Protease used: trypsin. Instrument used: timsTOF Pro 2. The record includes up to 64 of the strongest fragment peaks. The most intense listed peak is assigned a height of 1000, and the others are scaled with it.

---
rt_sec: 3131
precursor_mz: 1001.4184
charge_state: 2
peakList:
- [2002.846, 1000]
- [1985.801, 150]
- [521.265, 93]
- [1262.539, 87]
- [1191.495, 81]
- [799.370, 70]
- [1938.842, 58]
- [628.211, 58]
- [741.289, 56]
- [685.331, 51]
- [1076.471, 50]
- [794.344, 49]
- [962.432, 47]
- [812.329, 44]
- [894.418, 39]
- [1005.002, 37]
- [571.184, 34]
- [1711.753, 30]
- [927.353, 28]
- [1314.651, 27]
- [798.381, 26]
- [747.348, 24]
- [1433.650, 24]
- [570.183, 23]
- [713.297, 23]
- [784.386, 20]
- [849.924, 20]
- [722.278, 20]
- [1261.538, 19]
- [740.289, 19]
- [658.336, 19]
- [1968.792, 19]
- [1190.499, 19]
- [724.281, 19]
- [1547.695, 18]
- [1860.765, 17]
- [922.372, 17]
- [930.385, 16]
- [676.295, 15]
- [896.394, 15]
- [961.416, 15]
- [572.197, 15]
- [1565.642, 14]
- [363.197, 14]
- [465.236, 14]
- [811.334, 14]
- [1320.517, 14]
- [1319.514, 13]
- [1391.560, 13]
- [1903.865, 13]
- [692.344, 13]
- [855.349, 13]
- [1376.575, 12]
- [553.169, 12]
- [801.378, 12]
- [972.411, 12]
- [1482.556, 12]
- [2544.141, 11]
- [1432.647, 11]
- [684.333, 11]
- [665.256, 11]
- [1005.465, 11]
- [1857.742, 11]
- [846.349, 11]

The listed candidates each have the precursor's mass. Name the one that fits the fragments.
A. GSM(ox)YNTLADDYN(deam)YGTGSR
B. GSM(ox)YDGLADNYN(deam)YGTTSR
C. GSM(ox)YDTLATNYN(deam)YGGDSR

The answer is B. Count of matched b and y ions: 1 for A, 13 for B and 4 for C.

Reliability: probable
Fragment assignments: 363.197 -> y3 | 521.265 -> y5 | 570.183 -> b5 | 676.295 -> b7-CH4SO | 684.333 -> y6 | 722.278 -> b7-H2O | 740.289 -> b7 | 799.370 -> y7 | 811.334 -> b8 | 962.432 -> y8 | 1076.471 -> y9 | 1191.495 -> y10 | 1262.539 -> y11 | 1432.647 -> y13 | 1857.742 -> y16